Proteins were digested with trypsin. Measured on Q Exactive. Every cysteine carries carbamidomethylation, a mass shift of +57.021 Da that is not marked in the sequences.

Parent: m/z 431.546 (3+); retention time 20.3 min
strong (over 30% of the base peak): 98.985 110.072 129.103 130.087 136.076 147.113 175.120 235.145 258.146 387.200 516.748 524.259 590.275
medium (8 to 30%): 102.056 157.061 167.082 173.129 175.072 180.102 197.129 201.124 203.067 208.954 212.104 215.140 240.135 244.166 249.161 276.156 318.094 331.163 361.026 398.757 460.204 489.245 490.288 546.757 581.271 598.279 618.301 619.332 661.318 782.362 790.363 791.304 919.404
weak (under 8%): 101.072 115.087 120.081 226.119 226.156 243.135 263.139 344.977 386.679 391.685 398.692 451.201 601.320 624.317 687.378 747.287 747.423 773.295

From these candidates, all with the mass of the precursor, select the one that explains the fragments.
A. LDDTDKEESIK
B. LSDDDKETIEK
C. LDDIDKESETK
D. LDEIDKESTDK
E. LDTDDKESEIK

The answer is LSDDDKETIEK, option B. Matched b and y ions by option: 2 for A, 9 for B, 2 for C, 2 for D and 2 for E.

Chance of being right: 99%
Explained peaks: 102.06 immonium E; 129.10 y1-H2O+; 130.09 y1-NH3+; 147.11 y1+; 173.13 a2+; 201.12 b2+; 258.15 y2-H2O+; 276.16 y2+; 318.09 int(SDD); 489.25 y8++; 490.29 y4+; 546.76 y9++; 581.27 y10-H2O++; 590.28 y10++; 601.32 y5-H2O+; 619.33 y5+; 747.42 y6+